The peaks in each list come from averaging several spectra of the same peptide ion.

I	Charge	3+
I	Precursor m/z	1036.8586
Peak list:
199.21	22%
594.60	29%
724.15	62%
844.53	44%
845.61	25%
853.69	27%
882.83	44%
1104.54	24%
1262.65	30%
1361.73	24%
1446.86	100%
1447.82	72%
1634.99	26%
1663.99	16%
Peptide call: HTELPLSYYTGVLGMPGLTAYGGFTHVAR 60%; or other 40%
Assignments: {"1446.86": "y14", "1447.82": "y14+i", "724.15": "y14(2+)", "844.53": "y8", "1262.65": "b11", "594.60": "b10-18(2+)", "1634.99": "y16", "845.61": "y8+i", "1104.54": "b9", "1361.73": "b12"}

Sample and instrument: The sample is from Zea mays. Which fragmentation method? HCD. Low-resolution MS/MS; allow 0.5 m/z on fragment masses.